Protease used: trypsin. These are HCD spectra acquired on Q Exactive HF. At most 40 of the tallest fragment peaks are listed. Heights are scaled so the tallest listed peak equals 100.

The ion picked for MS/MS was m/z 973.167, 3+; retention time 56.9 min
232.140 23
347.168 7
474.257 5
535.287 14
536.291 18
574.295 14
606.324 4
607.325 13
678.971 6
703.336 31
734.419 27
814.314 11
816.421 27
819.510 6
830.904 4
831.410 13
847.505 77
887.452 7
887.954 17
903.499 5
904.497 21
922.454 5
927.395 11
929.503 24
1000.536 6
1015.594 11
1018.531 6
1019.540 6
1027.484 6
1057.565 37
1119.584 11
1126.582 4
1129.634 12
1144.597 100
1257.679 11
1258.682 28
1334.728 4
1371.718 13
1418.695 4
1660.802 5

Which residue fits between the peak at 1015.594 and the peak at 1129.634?
Observed difference: 114.040. Matching residue: asparagine (N). Residue mass: 114.043.

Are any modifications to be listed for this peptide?
Yes. To report: carbamidomethylation on C13.

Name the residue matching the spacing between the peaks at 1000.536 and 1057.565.
Spacing 57.029 -> glycine (G), residue mass 57.021.

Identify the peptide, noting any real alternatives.
  LAILGHEIPANEC(+57.02)QNISGALLEQVDGR (very strong)

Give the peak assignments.
232.14 (y2), 347.17 (y3), 574.30 (y5), 703.34 (y6), 816.42 (y7), 929.50 (y8), 1000.54 (y9), 1057.57 (y10), 1144.60 (y11), 1257.68 (y12), 1371.72 (y13), 734.42 (b7), 847.51 (b8), 1015.59 (b10), 1129.63 (b11), 1258.68 (b12), 1660.80 (b15), 830.90 (b15^2+), 887.45 (b16^2+), 1126.58 (y11-H2O), 1027.48 (y19-NH3^2+), 922.45 (b17-NH3^2+), 819.51 (a8)

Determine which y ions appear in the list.
y2, y3, y5, y6, y7, y8, y9, y10, y11, y12 and y13.

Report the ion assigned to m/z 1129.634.
For m/z 1129.634, the assignment is b11: the first 11 residues (LAILGHEIPAN), charge 1+.

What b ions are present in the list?
b7, b8, b10, b11, b12, b15 and b16.

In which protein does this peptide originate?
CRISPR system ring nuclease SSO1393-like domain-containing protein (sll7062, Q6ZED6), residues 220 to 246.